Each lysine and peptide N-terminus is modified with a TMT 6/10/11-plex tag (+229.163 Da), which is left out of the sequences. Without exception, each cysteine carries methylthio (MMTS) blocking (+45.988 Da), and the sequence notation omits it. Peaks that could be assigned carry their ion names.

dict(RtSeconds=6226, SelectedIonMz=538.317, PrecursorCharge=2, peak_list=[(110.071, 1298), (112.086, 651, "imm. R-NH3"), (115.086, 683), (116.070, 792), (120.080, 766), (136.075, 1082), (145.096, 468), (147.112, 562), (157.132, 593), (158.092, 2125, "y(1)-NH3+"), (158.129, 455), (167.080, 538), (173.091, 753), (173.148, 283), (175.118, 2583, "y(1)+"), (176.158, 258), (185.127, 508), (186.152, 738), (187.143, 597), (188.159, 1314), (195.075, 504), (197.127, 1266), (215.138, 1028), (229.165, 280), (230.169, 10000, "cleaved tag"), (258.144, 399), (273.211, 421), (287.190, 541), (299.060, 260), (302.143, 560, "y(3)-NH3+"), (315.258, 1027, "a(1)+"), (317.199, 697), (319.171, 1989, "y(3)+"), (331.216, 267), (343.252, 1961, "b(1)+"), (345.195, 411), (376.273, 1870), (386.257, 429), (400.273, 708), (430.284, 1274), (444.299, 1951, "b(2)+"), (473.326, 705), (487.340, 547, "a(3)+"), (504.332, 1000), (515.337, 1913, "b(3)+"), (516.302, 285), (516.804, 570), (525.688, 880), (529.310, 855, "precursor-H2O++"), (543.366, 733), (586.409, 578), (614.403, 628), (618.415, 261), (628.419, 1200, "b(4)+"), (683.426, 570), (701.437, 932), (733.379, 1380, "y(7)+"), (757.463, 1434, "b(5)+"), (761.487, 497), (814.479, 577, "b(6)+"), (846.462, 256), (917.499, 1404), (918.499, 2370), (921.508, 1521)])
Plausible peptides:
  LTALEGSR | 99%
Modified residues: only the fixed ones
Elemental formula: C43[13C]4H83N12[15N]O15
Monoisotopic mass: 1074.6236 Da
Backbone bonds with an ion: 7 of 7
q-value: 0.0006
Residues the ladder does not order: none

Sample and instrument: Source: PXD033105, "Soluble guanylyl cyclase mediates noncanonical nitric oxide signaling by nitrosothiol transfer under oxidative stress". Organisms in this study: Mus musculus and Rattus norvegicus. The protease used was trypsin. Acquisition instrument: Q Exactive HF.